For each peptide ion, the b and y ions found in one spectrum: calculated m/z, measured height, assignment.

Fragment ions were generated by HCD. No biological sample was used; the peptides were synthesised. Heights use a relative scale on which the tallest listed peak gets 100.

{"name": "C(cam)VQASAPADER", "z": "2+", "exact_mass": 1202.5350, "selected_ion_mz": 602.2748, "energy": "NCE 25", "peak_mz": [1043.512, 944.443, 816.385, 745.348, 658.315, 617.271, 587.278, 546.234, 522.259, 490.226, 472.725, 459.202, 419.188, 388.165, 304.162, 294.143, 260.106, 175.119], "int": [2, 100, 77, 73, 34, 11, 74, 10, 2, 2, 18, 30, 2, 52, 21, 3, 62, 3], "label": ["y10", "y9", "y8", "y7", "y6", "b6", "y5", "b5", "y10^2+", "y4", "y9^2+", "b4", "y3", "b3", "y2", "y5^2+", "b2", "y1"]}

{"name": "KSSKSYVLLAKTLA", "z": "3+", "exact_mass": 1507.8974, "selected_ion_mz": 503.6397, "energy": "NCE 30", "peak_mz": [1078.651, 1077.630, 893.509, 828.555, 780.425, 729.487, 710.432, 690.909, 681.357, 653.890, 647.392, 616.403, 603.876, 603.366, 539.319, 518.293, 503.319, 447.258, 432.282, 431.261, 390.716, 365.247, 341.182, 308.705, 304.187, 303.166, 216.134, 203.139], "int": [5, 7, 25, 5, 40, 46, 5, 17, 17, 19, 5, 88, 7, 7, 6, 6, 100, 26, 31, 16, 28, 4, 9, 6, 6, 5, 7, 15], "label": ["y10", "b10", "b8", "y8", "b7", "y7", "b13^2+", "y13^2+", "b6", "b12^2+", "y12^2+", "y6", "y11^2+", "b11^2+", "b10^2+", "b5", "y5", "b8^2+", "y4", "b4", "b7^2+", "y7^2+", "b6^2+", "y6^2+", "y3", "b3", "b2", "y2"]}

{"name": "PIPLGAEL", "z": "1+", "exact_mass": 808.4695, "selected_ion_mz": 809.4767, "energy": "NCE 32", "peak_mz": [712.424, 678.382, 599.340, 549.340, 502.287, 478.302, 421.281, 389.203, 308.197, 261.145, 211.144], "int": [5, 4, 100, 5, 5, 2, 3, 4, 7, 4, 24], "label": ["y7", "b7", "y6", "b6", "y5", "b5", "b4", "y4", "b3", "y2", "b2"]}

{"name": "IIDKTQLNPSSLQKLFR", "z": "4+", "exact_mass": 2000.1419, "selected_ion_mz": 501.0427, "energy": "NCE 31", "peak_mz": [1302.753, 1189.669, 887.994, 830.481, 812.488, 783.946, 766.433, 699.404, 651.880, 630.027, 595.338, 592.332, 571.345, 563.366, 553.990, 538.317, 511.291, 489.790, 470.297, 446.274, 435.271, 406.747, 397.228, 359.213, 350.205, 342.202, 322.187, 282.187, 227.175, 175.119], "int": [1, 11, 6, 5, 12, 2, 4, 35, 14, 18, 100, 22, 3, 2, 3, 10, 1, 3, 2, 4, 40, 2, 5, 2, 4, 3, 33, 1, 17, 18], "label": ["y11", "y10", "y15^2+", "y14^2+", "b7", "b14^2+", "y13^2+", "b6", "y11^2+", "y16^3+", "y10^2+", "y15^3+", "b5", "y4", "y14^3+", "y9^2+", "y13^3+", "y8^2+", "b4", "y7^2+", "y3", "b7^2+", "y10^3+", "y9^3+", "b6^2+", "b3", "y2", "y4^2+", "b2", "y1"]}

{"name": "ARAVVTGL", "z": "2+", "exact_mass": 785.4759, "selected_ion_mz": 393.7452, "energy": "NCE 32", "peak_mz": [655.389, 598.367, 497.319, 398.251, 328.198, 299.687, 299.183, 290.171, 228.146, 189.123, 132.102], "int": [75, 39, 71, 69, 3, 3, 15, 12, 12, 87, 100], "label": ["b7", "b6", "b5", "b4", "b7^2+", "b6^2+", "b3", "y3", "b2", "y2", "y1"]}

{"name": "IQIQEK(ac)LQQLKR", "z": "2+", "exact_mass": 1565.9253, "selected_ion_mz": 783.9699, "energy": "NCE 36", "peak_mz": [1325.790, 1212.706, 1084.647, 955.605, 785.499, 672.415, 544.357, 483.293, 416.298, 355.234, 303.214, 242.150, 175.119], "int": [43, 40, 41, 30, 24, 18, 12, 3, 4, 10, 8, 100, 19], "label": ["y10", "y9", "y8", "y7", "y6", "y5", "y4", "b4", "y3", "b3", "y2", "b2", "y1"]}

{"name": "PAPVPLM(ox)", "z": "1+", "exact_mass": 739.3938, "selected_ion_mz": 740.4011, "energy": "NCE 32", "peak_mz": [643.348, 575.355, 572.311, 475.258, 462.271, 376.190, 365.218, 279.137, 266.150, 169.097, 166.053], "int": [2, 3, 13, 2, 3, 100, 18, 8, 18, 14, 17], "label": ["y6", "b6", "y5", "y4", "b5", "y3", "b4", "y2", "b3", "b2", "y1"]}

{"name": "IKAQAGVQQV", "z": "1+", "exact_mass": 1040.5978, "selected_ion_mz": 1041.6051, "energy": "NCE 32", "peak_mz": [928.521, 924.526, 800.426, 796.468, 729.389, 668.409, 601.330, 569.341, 530.293, 512.319, 473.272, 441.282, 374.203, 313.223, 246.145, 242.186], "int": [16, 39, 11, 61, 14, 100, 21, 37, 5, 43, 5, 31, 30, 15, 24, 26], "label": ["y9", "b9", "y8", "b8", "y7", "b7", "y6", "b6", "y5", "b5", "y4", "b4", "y3", "b3", "y2", "b2"]}

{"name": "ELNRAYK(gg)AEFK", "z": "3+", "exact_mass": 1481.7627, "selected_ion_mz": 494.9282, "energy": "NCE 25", "peak_mz": [970.499, 899.462, 747.378, 736.399, 677.367, 668.836, 620.825, 595.302, 584.315, 563.804, 530.780, 513.278, 495.262, 494.261, 485.753, 450.235, 423.224, 368.703, 294.181, 147.113], "int": [2, 9, 17, 36, 17, 2, 92, 3, 5, 16, 1, 2, 74, 100, 4, 13, 16, 19, 64, 18], "label": ["y7", "y6", "b6", "y5", "y10^2+", "b10^2+", "y9^2+", "b9^2+", "b5", "y8^2+", "b8^2+", "b4", "b7^2+", "y4", "y7^2+", "y6^2+", "y3", "y5^2+", "y2", "y1"]}

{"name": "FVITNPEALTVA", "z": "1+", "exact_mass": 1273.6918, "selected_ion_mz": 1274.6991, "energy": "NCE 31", "peak_mz": [985.535, 872.451, 700.388, 575.319, 461.276, 360.228, 247.144], "int": [14, 59, 73, 54, 33, 61, 100], "label": ["b9", "b8", "y7", "b5", "b4", "b3", "b2"]}